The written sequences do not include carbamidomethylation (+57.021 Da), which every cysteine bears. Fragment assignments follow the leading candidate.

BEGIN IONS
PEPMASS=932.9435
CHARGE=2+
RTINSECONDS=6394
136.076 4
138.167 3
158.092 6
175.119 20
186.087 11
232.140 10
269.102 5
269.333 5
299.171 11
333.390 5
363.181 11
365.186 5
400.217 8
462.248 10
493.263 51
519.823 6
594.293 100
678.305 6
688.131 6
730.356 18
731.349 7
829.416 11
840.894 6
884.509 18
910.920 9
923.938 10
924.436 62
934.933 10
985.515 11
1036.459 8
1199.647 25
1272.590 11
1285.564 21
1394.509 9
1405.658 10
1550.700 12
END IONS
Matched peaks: y1 (175.119) | y2 (232.140) | y3 (363.181) | y4 (462.248) | y6 (730.356) | y7 (829.416) | y8 (985.515) | y8(2+) (493.263) | y10(2+) (594.293) | b2 (186.087) | b3 (299.171) | b4 (400.217) | b6 (678.305) | b9 (1036.459) | b11 (1272.590) | y11-NH3 (1285.564) | a2 (158.092) | precursor-H2O(2+) (923.938) | precursor-NH3(2+) (924.436) | Y immonium (136.076)
Proposed peptide: ANLTYDSDRVHMVMGR
Probability: 99%
Modified residues: none | Calculated monoisotopic mass: 1863.8720 Da | Explained intensity: 74% | Observed mass: 1863.872 Da | Order taken from the database: A1-N2, Y5-D6, S7-D8

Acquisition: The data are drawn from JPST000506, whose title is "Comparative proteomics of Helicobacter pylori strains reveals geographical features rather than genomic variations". Proteolysis was carried out with trypsin.